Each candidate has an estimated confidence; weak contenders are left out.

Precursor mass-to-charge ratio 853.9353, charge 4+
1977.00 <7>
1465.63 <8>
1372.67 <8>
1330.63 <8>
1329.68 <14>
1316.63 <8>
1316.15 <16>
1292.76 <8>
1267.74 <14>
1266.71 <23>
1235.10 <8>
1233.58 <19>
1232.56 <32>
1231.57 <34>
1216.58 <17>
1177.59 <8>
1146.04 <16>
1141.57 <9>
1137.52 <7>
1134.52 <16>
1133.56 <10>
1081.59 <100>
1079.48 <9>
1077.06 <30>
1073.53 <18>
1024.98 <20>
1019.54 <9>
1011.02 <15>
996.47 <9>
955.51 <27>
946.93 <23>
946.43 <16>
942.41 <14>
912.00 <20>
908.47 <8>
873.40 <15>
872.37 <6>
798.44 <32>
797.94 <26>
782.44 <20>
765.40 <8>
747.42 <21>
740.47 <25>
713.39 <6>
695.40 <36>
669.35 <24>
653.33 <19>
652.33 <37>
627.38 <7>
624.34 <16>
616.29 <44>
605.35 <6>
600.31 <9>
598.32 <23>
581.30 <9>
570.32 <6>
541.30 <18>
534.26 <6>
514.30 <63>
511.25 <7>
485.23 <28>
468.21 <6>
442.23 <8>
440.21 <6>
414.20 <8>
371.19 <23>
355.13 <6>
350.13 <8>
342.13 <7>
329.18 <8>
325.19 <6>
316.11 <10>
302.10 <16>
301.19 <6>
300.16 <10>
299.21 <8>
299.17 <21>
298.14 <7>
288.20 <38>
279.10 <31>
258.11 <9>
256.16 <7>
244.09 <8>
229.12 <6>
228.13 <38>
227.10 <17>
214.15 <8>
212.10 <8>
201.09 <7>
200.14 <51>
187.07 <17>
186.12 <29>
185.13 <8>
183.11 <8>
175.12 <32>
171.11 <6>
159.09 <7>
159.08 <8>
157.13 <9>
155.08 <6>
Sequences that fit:
- NLADALAIYDAEDQSDLTGGIGKPEDLLPELR (0.99)
Calculated monoisotopic mass: 3411.7046 Da
Organism: Ruegeria pomeroyi
Precursor neutral mass: 3411.712 Da
Marked peaks: y1 175.12, y2 288.20, y4 514.30, y5 627.38, y6 740.47, y9 1081.59, y9 2+ 541.30, y10 2+ 605.35, y11 1266.71, y14 2+ 747.42, y15 2+ 797.94, y17 2+ 912.00, y18 2+ 955.51, y19 2+ 1019.54, y20 2+ 1077.06, y21 2+ 1141.57, y24 2+ 1316.15, y25 2+ 1372.67, b2 228.13, b3 299.17, b4 414.20, b5 485.23, b6 598.32, b7 669.35, b8 782.44, y19-NH3 2+ 1011.02, b5-NH3 468.21, b6-NH3 581.30, b7-NH3 652.33, b8-NH3 765.40, a2 200.14, a6 570.32, int LA-CO 157.13, int TG 159.08, int GI 171.11, int LA 185.13, int GK 186.12, int AD 187.07, int AE 201.09, int PE 227.10, int DL 229.12, int DQ 244.09, int ALA 256.16, int ADA 258.11, int YD 279.10, int IGK 299.21, int LAD 300.16, int DAE 316.11, int LTGG 329.18, int PED 342.13, int YDA 350.13, int LADA 371.19, y15 2+ isotope 798.44

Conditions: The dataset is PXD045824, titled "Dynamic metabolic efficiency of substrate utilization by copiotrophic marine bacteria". Organisms in this study: Alteromonas macleodii and Ruegeria pomeroyi DSS-3. Sample details: strain: DSS-3; material: cells; medium: acetate. The peptides result from digestion with trypsin. The mass spectrometer used for acquisition was Orbitrap Fusion.